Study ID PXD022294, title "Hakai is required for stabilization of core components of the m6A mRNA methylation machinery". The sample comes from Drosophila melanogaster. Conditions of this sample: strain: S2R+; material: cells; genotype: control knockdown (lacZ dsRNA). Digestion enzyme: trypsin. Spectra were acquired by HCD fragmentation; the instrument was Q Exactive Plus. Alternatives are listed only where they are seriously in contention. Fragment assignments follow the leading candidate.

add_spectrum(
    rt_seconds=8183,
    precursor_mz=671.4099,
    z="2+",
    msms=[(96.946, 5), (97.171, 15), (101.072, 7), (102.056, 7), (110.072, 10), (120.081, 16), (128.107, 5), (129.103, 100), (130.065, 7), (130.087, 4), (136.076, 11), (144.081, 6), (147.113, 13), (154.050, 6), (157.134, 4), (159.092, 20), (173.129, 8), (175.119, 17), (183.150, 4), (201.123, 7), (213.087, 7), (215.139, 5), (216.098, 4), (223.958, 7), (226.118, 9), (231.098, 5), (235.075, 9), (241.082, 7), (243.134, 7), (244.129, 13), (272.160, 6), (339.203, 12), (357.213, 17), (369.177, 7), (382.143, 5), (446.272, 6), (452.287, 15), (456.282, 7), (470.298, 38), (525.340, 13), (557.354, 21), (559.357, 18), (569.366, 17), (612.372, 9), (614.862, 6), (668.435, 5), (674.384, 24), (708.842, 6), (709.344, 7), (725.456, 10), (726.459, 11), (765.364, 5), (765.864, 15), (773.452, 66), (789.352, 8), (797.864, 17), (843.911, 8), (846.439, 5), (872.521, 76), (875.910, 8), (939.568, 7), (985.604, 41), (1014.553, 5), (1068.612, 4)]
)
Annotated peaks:
175.12 → y1
201.12 → a2
215.14 → LT internal
244.13 → DK internal
272.16 → TVA internal
339.20 → b3-18
357.21 → b3
446.27 → y4
452.29 → b4-18
456.28 → DKLV internal
470.30 → b4
557.35 → y10^2+
559.36 → y5
569.37 → b5
614.86 → y11^2+
668.44 → b6
674.38 → y6
773.45 → y7
872.52 → y8
985.60 → y9
Match: LDKLVVDLTVAR
Est. probability: 99%
Formula: C60H108N16O18
Calculated mass: 1340.8028 Da
Share of listed intensity explained: 48%
Bonds covered: 9 of 11
Precursor neutral mass: 1340.805 Da
Order taken from the database: T9-A11